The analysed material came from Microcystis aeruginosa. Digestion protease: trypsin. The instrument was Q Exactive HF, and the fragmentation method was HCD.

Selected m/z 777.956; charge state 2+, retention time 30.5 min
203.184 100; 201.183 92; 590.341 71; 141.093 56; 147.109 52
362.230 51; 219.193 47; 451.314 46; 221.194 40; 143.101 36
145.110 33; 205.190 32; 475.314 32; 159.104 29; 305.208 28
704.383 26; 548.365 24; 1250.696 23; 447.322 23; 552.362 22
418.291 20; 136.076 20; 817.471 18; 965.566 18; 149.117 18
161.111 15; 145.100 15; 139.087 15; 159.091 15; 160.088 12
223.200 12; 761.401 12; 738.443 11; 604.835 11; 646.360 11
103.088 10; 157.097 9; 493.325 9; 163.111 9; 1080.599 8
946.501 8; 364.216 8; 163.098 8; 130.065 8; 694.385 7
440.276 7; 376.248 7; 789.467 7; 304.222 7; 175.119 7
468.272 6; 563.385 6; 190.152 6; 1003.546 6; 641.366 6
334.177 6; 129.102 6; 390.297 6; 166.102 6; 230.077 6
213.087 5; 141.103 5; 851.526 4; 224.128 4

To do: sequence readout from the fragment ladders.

A neutral mass of 1553.897 Da follows from the precursor at m/z 777.956 with charge 2+.

y series read C-terminus first; origin at water plus a proton (19.018):
y1 451.314: +432.296 = K(+304.21)
y2 552.362: +101.048 = T
y3 738.443: +186.081 = W
y4 851.526: +113.083 = L/I
y5 965.566: +114.040 = N
y6 1080.599: +115.033 = maybe D
Beyond the last y ion, up to the whole peptide (MH+): 474.31 = a gap that fits A + V, or G + L/I, after taking off the terminal +304.21 (order open)

b series | from N-terminus | start H+ (1.007):
b1 362.230: +361.223 = G with the terminal +304.21
b2 475.314: +113.084 = L/I
b3 590.341: +115.027 = maybe D
b4 704.383: +114.042 = N
b5 817.471: +113.088 = L/I
b6 1003.546: +186.075 = W
Subtracting water and the last b ion from MH+: 533.35 = a gap that fits K(+304.21) + T (order open)

Result: (+304.21)-GL<115.027>NLWTK(+304.21), incomplete where a mass is shown. Mass does not tell L from I, so L stands for either.

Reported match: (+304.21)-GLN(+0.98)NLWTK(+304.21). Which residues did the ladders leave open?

Gap 115.027 -> N(+0.98) (115.027)
Calculated mass 1553.903 Da; observed 1553.897 Da.

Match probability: 99%
Peak annotations:
ion	m/z
imm(W)	159.091
intact tag	305.208
b1	362.230
a2	447.322
y1	451.314
b2	475.314
y2	552.362
b3	590.341
b4	704.383
y3	738.443
a5	789.467
b5	817.471
y4	851.526
y5	965.566
b6	1003.546
y6	1080.599